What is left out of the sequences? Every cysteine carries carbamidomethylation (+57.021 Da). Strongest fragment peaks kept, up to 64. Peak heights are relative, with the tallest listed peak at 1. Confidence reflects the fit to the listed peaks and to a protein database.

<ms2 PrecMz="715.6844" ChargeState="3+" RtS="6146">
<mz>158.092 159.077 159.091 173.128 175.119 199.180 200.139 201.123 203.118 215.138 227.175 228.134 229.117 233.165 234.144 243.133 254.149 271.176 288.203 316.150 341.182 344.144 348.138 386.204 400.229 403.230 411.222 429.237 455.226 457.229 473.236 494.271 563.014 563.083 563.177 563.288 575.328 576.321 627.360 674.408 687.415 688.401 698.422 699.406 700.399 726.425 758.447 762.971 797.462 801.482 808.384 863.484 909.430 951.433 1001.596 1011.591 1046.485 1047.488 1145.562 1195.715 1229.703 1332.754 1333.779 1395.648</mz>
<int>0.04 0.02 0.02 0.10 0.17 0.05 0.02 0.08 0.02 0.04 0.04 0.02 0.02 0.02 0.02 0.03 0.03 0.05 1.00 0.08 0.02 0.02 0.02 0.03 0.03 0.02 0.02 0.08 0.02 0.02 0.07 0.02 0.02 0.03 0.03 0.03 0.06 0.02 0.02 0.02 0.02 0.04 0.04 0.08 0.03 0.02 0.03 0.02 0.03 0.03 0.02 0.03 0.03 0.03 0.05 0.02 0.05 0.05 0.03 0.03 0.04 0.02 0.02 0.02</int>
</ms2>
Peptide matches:
#1 ASISLFMSYVHTTVNEMSK	90%
PTMs: none
Formula: C94H149N23O30S2
Calculated monoisotopic mass: 2144.0282 Da
Cleavages seen: 7 of 18
Measured neutral mass: 2144.031 Da
Fragment ions: 159.08 = b2; 234.14 = y2; 254.15 = b3-18; 341.18 = b4-18; 455.23 = y8(2+); 808.38 = y7; 909.43 = y8; 1046.49 = y9; 1047.49 = y9 M+1; 1145.56 = y10; 1395.65 = y12
Apparently also in the isolation window: IEDEVLIHALTLAVQVPQR, 3+, precursor 715.41. Ions: 175.12 = y1; 243.13 = b2; 400.23 = y3; 627.36 = y5; 726.43 = y6; 797.46 = y7; 1011.59 = y9; 1195.72 = y11

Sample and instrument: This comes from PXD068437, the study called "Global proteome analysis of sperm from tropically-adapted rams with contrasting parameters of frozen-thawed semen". Sample organism: Ovis aries. Sample conditions: strain: hair sheep. Proteins were cut into peptides with trypsin. For these measurements the instrument was Q Exactive Plus.